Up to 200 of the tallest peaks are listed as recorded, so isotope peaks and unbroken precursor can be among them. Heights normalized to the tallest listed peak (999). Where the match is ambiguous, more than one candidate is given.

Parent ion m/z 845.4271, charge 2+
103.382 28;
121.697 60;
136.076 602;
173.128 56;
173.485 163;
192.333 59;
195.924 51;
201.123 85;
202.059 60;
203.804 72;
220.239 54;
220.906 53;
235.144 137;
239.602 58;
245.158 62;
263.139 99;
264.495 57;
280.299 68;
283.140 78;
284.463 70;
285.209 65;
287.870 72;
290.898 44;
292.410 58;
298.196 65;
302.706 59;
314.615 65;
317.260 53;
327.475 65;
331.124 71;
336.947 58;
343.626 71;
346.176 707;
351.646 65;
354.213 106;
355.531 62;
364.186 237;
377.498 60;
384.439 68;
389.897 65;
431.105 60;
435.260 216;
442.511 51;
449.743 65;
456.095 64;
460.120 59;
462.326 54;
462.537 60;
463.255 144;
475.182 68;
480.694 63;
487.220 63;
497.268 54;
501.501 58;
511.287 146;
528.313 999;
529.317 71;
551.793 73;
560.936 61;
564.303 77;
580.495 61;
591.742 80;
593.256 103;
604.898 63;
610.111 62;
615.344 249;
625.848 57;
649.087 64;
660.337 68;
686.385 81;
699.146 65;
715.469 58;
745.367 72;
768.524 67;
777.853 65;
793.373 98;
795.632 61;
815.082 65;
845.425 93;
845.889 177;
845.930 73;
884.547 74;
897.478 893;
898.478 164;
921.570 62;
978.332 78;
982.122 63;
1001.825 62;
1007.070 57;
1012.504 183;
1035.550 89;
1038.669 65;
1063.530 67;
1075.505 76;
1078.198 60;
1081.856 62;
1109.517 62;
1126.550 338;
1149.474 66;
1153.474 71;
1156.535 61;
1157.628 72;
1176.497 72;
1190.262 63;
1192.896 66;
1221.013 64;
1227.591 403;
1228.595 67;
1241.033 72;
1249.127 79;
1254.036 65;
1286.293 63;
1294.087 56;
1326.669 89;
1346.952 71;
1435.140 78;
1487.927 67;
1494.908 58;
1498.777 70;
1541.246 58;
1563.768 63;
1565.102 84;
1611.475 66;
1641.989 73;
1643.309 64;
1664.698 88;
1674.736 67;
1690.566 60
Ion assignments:
- y5, 528.313
- y6 +S, 615.344
- y7 +A, 686.385
- y9 +PN, 897.478
- y10 +D, 1012.504
- y11 +N, 1126.550
- y12 +T, 1227.591
- y13 +V, 1326.669
- y14++ +Y, 745.367
- b2 +LS, 201.123
- b3 +Y, 364.186
- b4 +V, 463.255
- b5 +T, 564.303
- b7 +ND, 793.373
- b10 +PNA, 1075.505
- y5-NH3, 511.287
- y11-NH3, 1109.517
- b3-H2O, 346.176
- b6-H2O, 660.337
- a2, 173.128
- a4, 435.260
- p++, 845.425
- internal-YV-CO, 235.144
- internal-YV, 263.139
- internal-PNA, 283.140
- internal-TND, 331.124
- imm Y, 136.076
- y5 isotope, 529.317
- p++ isotope, 845.930
- y9 isotope, 898.478
- y12 isotope, 1228.595
Peptide: LSYVTNDPNASPGNLK (99%)
Molecular formula: C73H116N20O26
Monoisotopic mass: 1688.8370 Da
Explained intensity: 51%
Backbone bonds with an ion: 9 of 15
Protein: PPM-type phosphatase domain-containing protein (CHLRE_01g030200v5, A8HQG8)
Organism: Chlamydomonas reinhardtii
Measured neutral mass: 1688.840 Da
Residues the ladder does not order: L1-S2, P8-N9, P12-K16

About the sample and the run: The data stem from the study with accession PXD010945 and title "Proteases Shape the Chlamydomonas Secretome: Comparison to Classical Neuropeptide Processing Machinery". Species sampled: Chlamydomonas reinhardtii. Soluble secretome of mating Chlamydomonas reinhardtii gametes (plus and minus mixed) was analysed to find proteases and cleaved extracellular matrix proteins such as pherophorins. Proteins were fractionated by SDS-PAGE gel slices and identified by LC-MS/MS. Runs are replicate secretome preparations without a comparison between conditions. Sample conditions: material: soluble secretome of mating gametes; extract: SDS-PAGE gel slice, tryptic digest. Digestion protease: trypsin. Note that the instrument was Orbitrap Fusion.